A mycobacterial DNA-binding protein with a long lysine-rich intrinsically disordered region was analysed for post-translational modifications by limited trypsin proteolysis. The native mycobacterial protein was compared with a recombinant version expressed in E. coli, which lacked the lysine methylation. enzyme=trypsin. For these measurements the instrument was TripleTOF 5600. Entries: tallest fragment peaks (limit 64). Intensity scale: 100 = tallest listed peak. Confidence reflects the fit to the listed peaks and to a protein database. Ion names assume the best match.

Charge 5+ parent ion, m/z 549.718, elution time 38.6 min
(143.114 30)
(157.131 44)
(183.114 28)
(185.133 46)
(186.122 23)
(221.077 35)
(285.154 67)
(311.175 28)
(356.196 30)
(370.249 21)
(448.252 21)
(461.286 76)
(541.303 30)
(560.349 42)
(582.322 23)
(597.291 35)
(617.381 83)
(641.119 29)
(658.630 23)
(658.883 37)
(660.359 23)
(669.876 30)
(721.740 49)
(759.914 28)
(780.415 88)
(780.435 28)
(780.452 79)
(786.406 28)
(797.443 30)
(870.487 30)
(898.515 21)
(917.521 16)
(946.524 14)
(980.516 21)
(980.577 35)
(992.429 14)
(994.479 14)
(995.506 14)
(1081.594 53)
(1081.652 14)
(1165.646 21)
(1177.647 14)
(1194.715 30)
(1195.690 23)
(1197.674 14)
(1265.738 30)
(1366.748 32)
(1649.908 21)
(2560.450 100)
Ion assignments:
ion	m/z
y4	461.286
y5	560.349
y6	617.381
y7	780.435
y10	1081.594
y10 2+	541.303
y12	1265.738
y20 3+	721.740
y22 2+	1195.690
y22 3+	797.443
y24	2560.450
b13	1366.748
y11-NH3	1177.647
y17-H2O 2+	898.515
b18-H2O 2+	917.521
a2	157.131
internal-GIN	285.154
internal-AGIN	356.196
Peptide: IAGINIPDHKHAVIALTSIYGVGKTR - fairly confident, 90%
PTMs: none
Chemical formula: C124H206N36O34
Calculated monoisotopic mass: 2743.5497 Da
Cleavages seen: 10 of 25
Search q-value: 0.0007
Protein match: Small ribosomal subunit protein uS13 (rpsM, P0A7T1)
Species: Escherichia coli